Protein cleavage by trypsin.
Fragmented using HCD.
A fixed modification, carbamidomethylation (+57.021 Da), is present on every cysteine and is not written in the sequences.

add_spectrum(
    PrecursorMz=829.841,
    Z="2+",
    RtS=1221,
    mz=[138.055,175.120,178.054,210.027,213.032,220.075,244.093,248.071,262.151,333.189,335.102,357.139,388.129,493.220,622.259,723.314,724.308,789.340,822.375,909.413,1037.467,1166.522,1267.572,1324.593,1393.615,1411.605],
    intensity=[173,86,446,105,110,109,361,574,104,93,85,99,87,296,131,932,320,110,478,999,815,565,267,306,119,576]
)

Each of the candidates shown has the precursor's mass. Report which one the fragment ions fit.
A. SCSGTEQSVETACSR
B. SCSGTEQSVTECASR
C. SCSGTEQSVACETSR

The answer is SCSGTEQSVTECASR, option B.

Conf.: secure, 99%
Fragment annotation: 175.120 (y1); 262.151 (y2); 333.189 (y3); 493.220 (y4); 622.259 (y5); 723.314 (y6); 822.375 (y7); 909.413 (y8); 1037.467 (y9); 1166.522 (y10); 1267.572 (y11); 1324.593 (y12); 1411.605 (y13); 248.071 (b2); 335.102 (b3); 1393.615 (y13-H2O); 220.075 (a2)